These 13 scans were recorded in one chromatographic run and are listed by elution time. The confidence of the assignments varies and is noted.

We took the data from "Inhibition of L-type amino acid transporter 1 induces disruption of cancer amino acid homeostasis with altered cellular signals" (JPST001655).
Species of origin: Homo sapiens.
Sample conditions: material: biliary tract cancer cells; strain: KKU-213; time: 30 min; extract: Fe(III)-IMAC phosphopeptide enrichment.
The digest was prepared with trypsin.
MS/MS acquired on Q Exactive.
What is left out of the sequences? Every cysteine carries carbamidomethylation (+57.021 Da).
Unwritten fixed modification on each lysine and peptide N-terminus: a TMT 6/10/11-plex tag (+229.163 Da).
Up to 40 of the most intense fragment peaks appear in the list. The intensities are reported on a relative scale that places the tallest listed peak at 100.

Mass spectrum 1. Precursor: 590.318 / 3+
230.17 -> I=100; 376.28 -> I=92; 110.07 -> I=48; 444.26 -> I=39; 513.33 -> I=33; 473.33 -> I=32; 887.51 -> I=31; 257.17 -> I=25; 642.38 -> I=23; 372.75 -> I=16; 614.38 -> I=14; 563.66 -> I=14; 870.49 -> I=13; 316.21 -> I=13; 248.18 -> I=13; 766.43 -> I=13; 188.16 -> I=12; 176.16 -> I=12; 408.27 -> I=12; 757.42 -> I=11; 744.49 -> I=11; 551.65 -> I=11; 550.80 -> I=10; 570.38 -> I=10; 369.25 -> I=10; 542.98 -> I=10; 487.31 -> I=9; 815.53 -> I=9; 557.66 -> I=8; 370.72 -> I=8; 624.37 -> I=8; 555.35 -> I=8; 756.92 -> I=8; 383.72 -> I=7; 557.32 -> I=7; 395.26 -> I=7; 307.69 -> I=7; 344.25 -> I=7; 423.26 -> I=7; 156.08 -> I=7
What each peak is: imm H (110.07) | whole tag (230.17) | y2(2+) (257.17) | y3(2+) (307.69) | y1 (376.28) | b6(2+) (444.26) | y2 (513.33) | b3-17 (555.35) | precursor-98(3+) (557.66) | y3 (614.38) | b4-17 (642.38) | b6-17 (870.49) | b6 (887.51)
Peptide: RVSSLDTS[Phospho]THK [moderate, 65%]; RVSSLDT[Phospho]STHK [very weak, 20%]
These differ only in where the modification sits.
From protein: ATP-dependent RNA helicase DDX50 (DDX50, Q9BQ39)

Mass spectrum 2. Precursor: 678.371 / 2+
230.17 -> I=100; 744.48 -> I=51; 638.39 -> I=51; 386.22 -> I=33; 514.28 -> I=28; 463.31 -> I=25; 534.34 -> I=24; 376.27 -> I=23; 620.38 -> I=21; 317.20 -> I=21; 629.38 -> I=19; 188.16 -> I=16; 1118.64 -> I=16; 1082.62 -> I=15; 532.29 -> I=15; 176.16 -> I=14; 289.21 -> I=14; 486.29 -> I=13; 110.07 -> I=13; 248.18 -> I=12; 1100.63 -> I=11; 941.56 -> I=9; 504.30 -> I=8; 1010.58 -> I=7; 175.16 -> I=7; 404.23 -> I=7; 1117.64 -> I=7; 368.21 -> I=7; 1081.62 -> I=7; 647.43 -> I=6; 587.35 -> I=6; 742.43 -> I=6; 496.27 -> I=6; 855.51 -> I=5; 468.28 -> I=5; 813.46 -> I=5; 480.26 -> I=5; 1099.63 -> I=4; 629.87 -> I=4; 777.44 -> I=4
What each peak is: whole tag (230.17) | a1 (289.21) | b1 (317.20) | y1 (376.27) | b2-98 (386.22) | y2 (463.31) | b3-98 (514.28) | y3 (534.34) | precursor-98(2+) (629.38) | y4 (647.43) | y5 (744.48) | y6-17 (855.51) | y7-98 (941.56)
Peptide: SS[Phospho]QPLASK [very strong, 98%]
Cleavages seen: 6 of 7 | From protein: High mobility group protein HMG-I/HMG-Y (HMGA1, P17096)

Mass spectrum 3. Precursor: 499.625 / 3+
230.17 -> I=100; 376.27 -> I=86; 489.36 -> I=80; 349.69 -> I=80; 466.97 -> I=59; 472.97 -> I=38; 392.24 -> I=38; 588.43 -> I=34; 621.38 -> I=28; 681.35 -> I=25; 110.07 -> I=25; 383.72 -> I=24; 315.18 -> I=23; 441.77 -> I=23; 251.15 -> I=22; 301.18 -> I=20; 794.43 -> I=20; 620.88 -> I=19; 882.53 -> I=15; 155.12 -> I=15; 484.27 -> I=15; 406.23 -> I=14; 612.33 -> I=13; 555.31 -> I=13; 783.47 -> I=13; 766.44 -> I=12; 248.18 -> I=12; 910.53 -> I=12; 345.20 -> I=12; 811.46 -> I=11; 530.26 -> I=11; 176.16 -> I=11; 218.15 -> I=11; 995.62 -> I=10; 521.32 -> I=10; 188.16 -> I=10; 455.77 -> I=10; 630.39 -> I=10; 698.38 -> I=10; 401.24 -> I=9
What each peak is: whole tag (230.17) | b2(2+) (251.15) | b4(2+) (315.18) | b1 (345.20) | b5-98(2+) (349.69) | y1 (376.27) | b6-98(2+) (406.23) | b7-98(2+) (455.77) | precursor-98(3+) (466.97) | b2-17 (484.27) | y2 (489.36) | b3-17 (555.31) | y3 (588.43) | b4-17 (612.33) | b5-98 (698.38) | b6-98 (811.46) | b7-98 (910.53)
Peptide: DRAGS[Phospho]IVLK [very strong, 99%]
Cleavages seen: 6 of 8 | From protein: Actin-related protein 2/3 complex subunit 5 (ARPC5, O15511)

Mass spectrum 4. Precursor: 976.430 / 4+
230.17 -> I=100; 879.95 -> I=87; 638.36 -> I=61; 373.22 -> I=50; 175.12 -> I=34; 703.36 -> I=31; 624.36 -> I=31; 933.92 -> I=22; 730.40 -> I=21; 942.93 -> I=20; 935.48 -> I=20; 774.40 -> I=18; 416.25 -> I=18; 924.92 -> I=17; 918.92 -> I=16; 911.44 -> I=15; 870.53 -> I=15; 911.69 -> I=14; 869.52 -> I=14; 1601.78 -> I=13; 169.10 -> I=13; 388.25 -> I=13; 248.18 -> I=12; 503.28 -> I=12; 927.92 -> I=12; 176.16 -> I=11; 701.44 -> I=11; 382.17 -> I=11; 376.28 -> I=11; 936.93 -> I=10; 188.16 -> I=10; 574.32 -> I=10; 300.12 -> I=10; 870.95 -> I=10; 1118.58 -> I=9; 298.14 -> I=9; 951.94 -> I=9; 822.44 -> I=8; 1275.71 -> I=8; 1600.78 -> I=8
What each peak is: y1 (175.12) | whole tag (230.17) | int PSD (300.12) | y3 (373.22) | a1 (388.25) | b1 (416.25) | b2 (503.28) | b3 (574.32) | b8(2+) (638.36) | b4 (703.36) | b10(2+) (730.40) | b5 (774.40) | b12(2+) (822.44) | b13-18(2+) (870.95) | b13(2+) (879.95) | precursor-98(4+) (951.94) | b8 (1275.71)
Peptide: WSAEASGKPSPSDPGSGTATM[Oxidation]MNSSS[Phospho]RGSS[Phospho]PTR [very weak, 10%]; WSAEASGKPSPSDPGS[Phospho]GTATM[Oxidation]MNSSSRGSS[Phospho]PTR [very weak, 10%]; WSAEASGKPSPSDPGSGTATM[Oxidation]MNSS[Phospho]SRGSS[Phospho]PTR [very weak, 10%]; WSAEASGKPSPSDPGSGTATM[Oxidation]MNS[Phospho]SSRGSS[Phospho]PTR [very weak, 10%]
These differ only in where the modification sits.

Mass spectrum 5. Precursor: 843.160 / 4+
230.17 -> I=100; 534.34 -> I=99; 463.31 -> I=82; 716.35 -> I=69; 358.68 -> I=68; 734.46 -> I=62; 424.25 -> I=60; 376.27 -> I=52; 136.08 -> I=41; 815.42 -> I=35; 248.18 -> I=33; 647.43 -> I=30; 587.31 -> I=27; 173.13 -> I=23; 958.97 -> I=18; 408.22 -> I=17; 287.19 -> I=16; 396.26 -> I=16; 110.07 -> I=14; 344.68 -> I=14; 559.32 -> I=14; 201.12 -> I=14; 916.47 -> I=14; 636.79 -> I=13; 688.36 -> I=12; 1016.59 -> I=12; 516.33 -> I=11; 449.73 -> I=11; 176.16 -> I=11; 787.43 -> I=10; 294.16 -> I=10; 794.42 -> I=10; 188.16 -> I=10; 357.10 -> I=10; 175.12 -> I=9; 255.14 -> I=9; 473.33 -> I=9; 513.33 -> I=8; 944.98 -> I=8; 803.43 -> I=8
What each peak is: imm H (110.07) | imm Y (136.08) | int VT-28 (173.13) | int VT (201.12) | whole tag (230.17) | b1 (287.19) | b3(2+) (294.16) | b4(2+) (358.68) | y1 (376.27) | a2 (396.26) | b5(2+) (408.22) | b2 (424.25) | b6-18(2+) (449.73) | y2 (463.31) | y3-18 (516.33) | y3 (534.34) | a3 (559.32) | b3 (587.31) | b10-98(2+) (636.79) | y4 (647.43) | a4 (688.36) | b4 (716.35) | y5 (734.46) | a5 (787.43) | b5 (815.42) | b6 (916.47) | b14-98(2+) (958.97) | y9-98 (1016.59)
Peptide: GHYEVTGS[Phospho]DDETGKLQGS[Phospho]GVSLASK [moderate, 75%]; GHYEVT[Phospho]GSDDETGKLQGS[Phospho]GVSLASK [very weak, 15%]
These differ only in where the modification sits.
From protein: Neuroblast differentiation-associated protein AHNAK (AHNAK, Q09666)

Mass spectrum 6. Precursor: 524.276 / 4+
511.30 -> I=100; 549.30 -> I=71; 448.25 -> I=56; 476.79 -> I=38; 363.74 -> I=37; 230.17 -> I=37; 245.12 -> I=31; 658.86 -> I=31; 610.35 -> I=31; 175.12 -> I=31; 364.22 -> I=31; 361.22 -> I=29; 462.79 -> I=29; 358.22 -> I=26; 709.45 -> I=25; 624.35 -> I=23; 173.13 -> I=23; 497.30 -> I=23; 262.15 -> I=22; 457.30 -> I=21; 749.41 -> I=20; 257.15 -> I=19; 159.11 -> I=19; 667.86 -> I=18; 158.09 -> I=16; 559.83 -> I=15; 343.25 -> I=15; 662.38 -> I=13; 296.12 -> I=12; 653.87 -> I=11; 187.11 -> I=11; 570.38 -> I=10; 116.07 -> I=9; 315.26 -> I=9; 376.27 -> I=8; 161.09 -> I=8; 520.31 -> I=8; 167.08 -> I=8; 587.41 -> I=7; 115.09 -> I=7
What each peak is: y1-17 (158.09) | int SV-28 (159.11) | y1 (175.12) | int SV (187.11) | whole tag (230.17) | y2-17 (245.12) | y2 (262.15) | a1 (315.26) | b1 (343.25) | y3 (361.22) | b5(2+) (363.74) | y4 (448.25) | b3 (457.30) | b7(2+) (476.79) | b8-98(2+) (511.30) | y5 (549.30) | b9-98(2+) (559.83) | b4 (570.38) | b10-98(2+) (624.35) | y6 (662.38) | b11-98(2+) (667.86) | b5-17 (709.45) | y7 (749.41)
Peptide: LGGLRPES[Phospho]PESLTSVSR [very strong, 99%]
Cleavages seen: 12 of 16 | From protein: Coiled-coil domain-containing protein 86 (CCDC86, Q9H6F5)

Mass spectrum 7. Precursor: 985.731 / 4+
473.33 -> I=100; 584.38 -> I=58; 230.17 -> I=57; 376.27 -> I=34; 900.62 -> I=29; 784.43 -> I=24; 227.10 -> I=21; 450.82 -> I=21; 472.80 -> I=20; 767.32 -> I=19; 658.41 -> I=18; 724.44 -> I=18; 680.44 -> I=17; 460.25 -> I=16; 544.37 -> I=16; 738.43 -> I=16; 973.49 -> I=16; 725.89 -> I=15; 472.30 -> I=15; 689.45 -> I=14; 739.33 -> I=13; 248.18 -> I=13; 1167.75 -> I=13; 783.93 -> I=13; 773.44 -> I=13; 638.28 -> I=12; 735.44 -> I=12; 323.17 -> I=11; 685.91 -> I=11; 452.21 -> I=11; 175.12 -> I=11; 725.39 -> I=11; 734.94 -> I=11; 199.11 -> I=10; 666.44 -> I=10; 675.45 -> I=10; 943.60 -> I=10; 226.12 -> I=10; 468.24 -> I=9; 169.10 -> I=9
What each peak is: int AP (169.10) | int PQ (226.12) | whole tag (230.17) | int PPQ (323.17) | y1 (376.27) | b4(2+) (450.82) | int PPQE (452.21) | y2 (473.33) | y3 (544.37) | b7-98(2+) (584.38) | int PPQEGE (638.28) | y4 (658.41) | b9-98(2+) (689.45) | b9(2+) (738.43) | y5 (773.44) | b4 (900.62) | b7-98 (1167.75)
Peptide: SILKPST[Phospho]PIPPQEGEEVGES[Phospho]SEEQDNAPK [very weak, 30%]; SILKPST[Phospho]PIPPQEGEEVGESS[Phospho]EEQDNAPK [very weak, 30%]; SILKPS[Phospho]TPIPPQEGEEVGES[Phospho]SEEQDNAPK [very weak, 15%]; SILKPS[Phospho]TPIPPQEGEEVGESS[Phospho]EEQDNAPK [very weak, 15%]
These differ only in where the modification sits.
From protein: Tight junction protein 2 (TJP2, Q9UDY2)

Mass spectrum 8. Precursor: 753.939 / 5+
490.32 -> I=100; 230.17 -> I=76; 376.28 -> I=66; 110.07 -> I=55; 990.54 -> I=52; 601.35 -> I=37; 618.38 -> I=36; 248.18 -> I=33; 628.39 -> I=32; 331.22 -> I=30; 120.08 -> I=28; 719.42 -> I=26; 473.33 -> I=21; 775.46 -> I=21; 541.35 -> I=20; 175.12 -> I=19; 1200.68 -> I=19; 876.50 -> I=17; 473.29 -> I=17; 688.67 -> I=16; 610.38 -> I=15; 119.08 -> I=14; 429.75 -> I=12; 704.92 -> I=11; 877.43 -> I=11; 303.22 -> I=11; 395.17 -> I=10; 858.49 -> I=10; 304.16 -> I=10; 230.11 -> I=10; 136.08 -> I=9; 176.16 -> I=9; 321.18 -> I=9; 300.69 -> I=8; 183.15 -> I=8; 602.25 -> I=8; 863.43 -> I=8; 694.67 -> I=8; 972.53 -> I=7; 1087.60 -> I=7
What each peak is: imm H (110.07) | imm F (120.08) | int TQ (230.11) | whole tag (230.17) | a1 (303.22) | b1 (331.22) | y1 (376.28) | y2-17 (473.29) | y2 (490.32) | b3 (541.35) | y3-17 (601.35) | b4-18 (610.38) | y3 (618.38) | b4 (628.39) | y4 (719.42) | b5 (775.46) | b6-18 (858.49) | b6 (876.50) | b7-18 (972.53) | b7 (990.54) | b8 (1087.60) | b9 (1200.68)
Peptide: TPLSFTNPLHS[Phospho]DDSDSDERNS[Phospho]DGAVTQNK [very weak, 15%]; TPLSFTNPLHS[Phospho]DDSDS[Phospho]DERNSDGAVTQNK [very weak, 15%]; TPLSFTNPLHSDDS[Phospho]DSDERNS[Phospho]DGAVTQNK [very weak, 15%]; TPLSFTNPLHS[Phospho]DDS[Phospho]DSDERNSDGAVTQNK [very weak, 15%]
These differ only in where the modification sits.

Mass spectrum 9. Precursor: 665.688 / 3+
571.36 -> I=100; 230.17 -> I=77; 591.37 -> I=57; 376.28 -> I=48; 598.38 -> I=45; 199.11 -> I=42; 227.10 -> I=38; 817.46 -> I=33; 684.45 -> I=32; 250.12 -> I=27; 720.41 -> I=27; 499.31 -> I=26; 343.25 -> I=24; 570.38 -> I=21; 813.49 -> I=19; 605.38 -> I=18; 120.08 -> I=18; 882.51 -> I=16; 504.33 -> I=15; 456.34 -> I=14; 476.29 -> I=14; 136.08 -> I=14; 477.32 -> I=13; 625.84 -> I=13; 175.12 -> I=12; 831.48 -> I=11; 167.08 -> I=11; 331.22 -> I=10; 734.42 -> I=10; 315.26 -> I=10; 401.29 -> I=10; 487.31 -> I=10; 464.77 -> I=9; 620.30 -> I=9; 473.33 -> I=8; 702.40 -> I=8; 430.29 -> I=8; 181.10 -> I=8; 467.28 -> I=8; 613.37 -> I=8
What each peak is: int PT-18 (181.10) | int PT (199.11) | int PE (227.10) | whole tag (230.17) | a1 (315.26) | b1 (343.25) | y1 (376.28) | b2 (456.34) | y2-17 (487.31) | y2 (504.33) | b3 (571.36) | y3 (591.37) | b4 (684.45) | y4-18 (702.40) | y4 (720.41) | b5 (813.49) | y5 (817.46) | b6-98 (882.51)
Peptide: LIDLES[Phospho]PTPESQK [strong, 85%]; LIDLESPT[Phospho]PESQK [very weak, 10%]
These differ only in where the modification sits.
Cleavages seen: 10 of 12 | From protein: Signal-induced proliferation-associated 1-like protein 1 (SIPA1L1, O43166)

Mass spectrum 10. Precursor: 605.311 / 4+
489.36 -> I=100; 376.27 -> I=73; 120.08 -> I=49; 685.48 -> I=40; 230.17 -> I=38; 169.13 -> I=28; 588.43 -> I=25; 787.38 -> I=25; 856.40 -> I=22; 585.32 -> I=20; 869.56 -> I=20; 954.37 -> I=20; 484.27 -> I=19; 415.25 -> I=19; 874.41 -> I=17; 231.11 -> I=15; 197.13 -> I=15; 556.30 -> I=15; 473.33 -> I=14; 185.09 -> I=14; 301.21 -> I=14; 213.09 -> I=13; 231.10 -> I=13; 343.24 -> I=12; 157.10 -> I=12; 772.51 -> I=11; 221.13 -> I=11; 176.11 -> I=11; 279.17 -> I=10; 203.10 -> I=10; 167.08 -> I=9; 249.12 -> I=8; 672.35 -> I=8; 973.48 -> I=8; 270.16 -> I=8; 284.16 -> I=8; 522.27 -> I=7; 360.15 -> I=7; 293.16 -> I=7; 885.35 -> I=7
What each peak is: imm F (120.08) | int PS-28 (157.10) | int PS-18 (167.08) | int PV-28 (169.13) | int PS (185.09) | int PV (197.13) | int TE-28 (203.10) | int TE-18 (213.09) | int FT-28 (221.13) | whole tag (230.17) | int TE (231.10) | int FT-18 (231.11) | int FT (249.12) | int SPV (284.16) | b1 (301.21) | y4(2+) (343.24) | y1 (376.27) | b2 (415.25) | b3-98 (484.27) | y2 (489.36) | b4-98 (585.32) | y3 (588.43) | b5-98 (672.35) | y4 (685.48) | y5 (772.51) | b6-98 (787.38) | y6 (869.56) | b7-98 (874.41) | b6 (885.35) | b7-18 (954.37) | b8-98 (973.48)
Peptide: ANS[Phospho]TSDSVFTETPSPVLK [strong, 90%]; ANST[Phospho]SDSVFTETPSPVLK [very weak, 5%]
These differ only in where the modification sits.
Cleavages seen: 9 of 17 | From protein: Cdc42 effector protein 3 (CDC42EP3, Q9UKI2)

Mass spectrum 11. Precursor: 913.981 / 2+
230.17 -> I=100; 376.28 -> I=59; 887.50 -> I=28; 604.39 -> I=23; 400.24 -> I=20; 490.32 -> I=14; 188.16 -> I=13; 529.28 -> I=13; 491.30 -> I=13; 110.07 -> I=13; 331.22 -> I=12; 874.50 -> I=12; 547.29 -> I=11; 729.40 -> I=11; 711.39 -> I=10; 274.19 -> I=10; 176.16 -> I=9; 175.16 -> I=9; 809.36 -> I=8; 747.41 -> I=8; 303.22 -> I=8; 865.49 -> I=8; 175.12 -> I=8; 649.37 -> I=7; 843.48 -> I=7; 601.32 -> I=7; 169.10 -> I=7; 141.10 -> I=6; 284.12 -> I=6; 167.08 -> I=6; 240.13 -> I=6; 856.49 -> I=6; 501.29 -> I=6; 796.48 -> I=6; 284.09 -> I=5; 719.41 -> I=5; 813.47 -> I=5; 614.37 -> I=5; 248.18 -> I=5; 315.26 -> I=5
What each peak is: whole tag (230.17) | int PAD (284.12) | a1 (303.22) | b1 (331.22) | y1 (376.28) | b2-98 (400.24) | y2 (491.30) | b3-98 (529.28) | y3 (604.39) | y4 (719.41) | b5-98 (729.40) | b5-18 (809.36) | y6 (887.50)
Peptide: TS[Phospho]EISIPADLDK [weak, 60%]; TSEIS[Phospho]IPADLDK [very weak, 35%]
These differ only in where the modification sits.
From protein: Utrophin (UTRN, P46939)

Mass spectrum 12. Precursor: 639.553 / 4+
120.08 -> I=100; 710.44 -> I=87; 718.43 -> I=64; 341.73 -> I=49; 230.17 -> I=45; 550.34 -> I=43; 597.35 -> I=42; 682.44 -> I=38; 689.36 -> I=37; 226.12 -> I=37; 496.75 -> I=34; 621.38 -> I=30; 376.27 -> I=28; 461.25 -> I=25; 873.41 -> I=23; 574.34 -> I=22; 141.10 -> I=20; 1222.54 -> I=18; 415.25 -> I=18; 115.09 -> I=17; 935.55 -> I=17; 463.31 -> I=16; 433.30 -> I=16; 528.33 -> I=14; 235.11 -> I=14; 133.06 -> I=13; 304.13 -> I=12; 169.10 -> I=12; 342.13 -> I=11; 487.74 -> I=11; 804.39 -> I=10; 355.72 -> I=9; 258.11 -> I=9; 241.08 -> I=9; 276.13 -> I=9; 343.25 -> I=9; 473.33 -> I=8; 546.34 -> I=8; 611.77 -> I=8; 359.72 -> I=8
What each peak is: imm F (120.08) | int PA-28 (141.10) | int PA (169.10) | whole tag (230.17) | int FS (235.11) | int QE (258.11) | int FQ (276.13) | y5(2+) (359.72) | y1 (376.27) | b3 (461.25) | y2 (463.31) | a4 (546.34) | y3 (550.34) | b4 (574.34) | y4 (621.38) | b5 (689.36) | y5 (718.43) | b6 (804.39) | b7-98 (873.41) | b10-98 (1222.54)
Peptide: SGSLDDS[Phospho]FSDFQELPASSK [moderate, 75%]; SGSLDDSFS[Phospho]DFQELPASSK [very weak, 25%]
These differ only in where the modification sits.
From protein: Synergin gamma (SYNRG, Q9UMZ2)

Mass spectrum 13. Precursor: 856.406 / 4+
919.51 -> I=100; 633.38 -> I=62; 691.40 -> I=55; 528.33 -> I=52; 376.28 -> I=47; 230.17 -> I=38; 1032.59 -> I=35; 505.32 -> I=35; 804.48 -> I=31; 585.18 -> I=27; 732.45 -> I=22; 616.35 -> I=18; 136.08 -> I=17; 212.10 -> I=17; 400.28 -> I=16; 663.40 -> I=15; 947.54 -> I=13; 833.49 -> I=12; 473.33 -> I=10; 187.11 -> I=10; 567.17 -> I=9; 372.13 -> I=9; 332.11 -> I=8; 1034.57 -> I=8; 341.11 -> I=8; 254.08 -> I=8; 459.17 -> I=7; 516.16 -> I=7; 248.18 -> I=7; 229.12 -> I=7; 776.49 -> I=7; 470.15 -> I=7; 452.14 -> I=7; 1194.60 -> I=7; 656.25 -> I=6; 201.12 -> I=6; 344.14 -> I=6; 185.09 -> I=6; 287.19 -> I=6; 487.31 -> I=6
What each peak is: imm Y (136.08) | int LS (201.12) | int PN (212.10) | int ID (229.12) | whole tag (230.17) | b1 (287.19) | int DSE (332.11) | int PNC (372.13) | y1 (376.28) | b2 (400.28) | int PNCS (459.17) | y2-18 (487.31) | y2 (505.32) | b3 (528.33) | y3-17 (616.35) | y3 (633.38) | a4 (663.40) | b4 (691.40) | y4 (732.45) | a5 (776.49) | b5 (804.48) | y5 (833.49) | b6 (919.51) | y6 (947.54) | b7 (1032.59) | y7 (1034.57) | y8 (1194.60)
Peptide: GIQYIDLSSDSEDVVS[Phospho]PNCSNTVQEK [weak, 55%]; GIQYIDLSS[Phospho]DSEDVVSPNCSNTVQEK [very weak, 15%]; GIQYIDLSSDS[Phospho]EDVVSPNCSNTVQEK [very weak, 15%]; GIQYIDLS[Phospho]SDSEDVVSPNCSNTVQEK [very weak, 10%]
These differ only in where the modification sits.
From protein: SWI/SNF-related matrix-associated actin-dependent regulator of chromatin subfamily A containing DEAD/H box 1 (SMARCAD1, Q9H4L7)